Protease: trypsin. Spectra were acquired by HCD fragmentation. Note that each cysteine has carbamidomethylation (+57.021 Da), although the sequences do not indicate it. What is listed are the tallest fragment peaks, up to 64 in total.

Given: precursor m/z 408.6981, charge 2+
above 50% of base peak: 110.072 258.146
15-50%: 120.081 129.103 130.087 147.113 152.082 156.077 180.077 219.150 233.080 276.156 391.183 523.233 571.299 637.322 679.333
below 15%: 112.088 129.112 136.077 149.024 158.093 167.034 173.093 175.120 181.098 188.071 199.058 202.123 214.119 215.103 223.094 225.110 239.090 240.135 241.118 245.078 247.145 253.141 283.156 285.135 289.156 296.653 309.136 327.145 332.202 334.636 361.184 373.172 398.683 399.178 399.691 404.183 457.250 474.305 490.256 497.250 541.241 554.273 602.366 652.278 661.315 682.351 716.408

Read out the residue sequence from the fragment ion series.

With m/z 408.6981 and charge 2+, the precursor has a neutral mass of 815.382 Da.

Stepping through the y ions from the C-terminus, beginning from water plus a proton (19.018):
y1 147.113: +128.095 = K
y2 276.156: +129.043 = E
y3 391.183: +115.027 = D
y4 490.256: +99.073 = V
y5 637.322: +147.066 = F
MH+ exceeds the last y ion by 179.07, corresponding to H with the terminal +42.01

Reading the b ions from the N-terminus, with a proton (1.007) as the start:
b1 180.077: +179.070 = H with the terminal +42.01
b2 327.145: +147.068 = F
b4 541.241: +214.096 = a gap that may be D + V (this step gives no order)
Gap between the last b ion and the whole peptide (MH+, less water): 257.14 = a gap that may be E + K, or R + T (this step gives no order)

Record: peptide (+42.01)-HFVDEK, matched; mass 815.381 Da, calculated.

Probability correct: 99%
Peak assignments:
| m/z | ion |
|---|---|
| 147.113 | y1 |
| 276.156 | y2 |
| 391.183 | y3 |
| 490.256 | y4 |
| 637.322 | y5 |
| 180.077 | b1 |
| 327.145 | b2 |
| 541.241 | b4 |
| 129.103 | y1-H2O |
| 130.087 | y1-NH3 |
| 258.146 | y2-H2O |
| 373.172 | y3-H2O |
| 309.136 | b2-H2O |
| 523.233 | b4-H2O |
| 652.278 | b5-H2O |
| 152.082 | a1 |
| 399.691 | precursor-H2O++ |
| 215.103 | int(VD) |
| 219.150 | int(FV-CO) |
| 245.078 | int(DE) |
| 247.145 | int(FV) |
| 110.072 | imm. H |
| 120.081 | imm. F |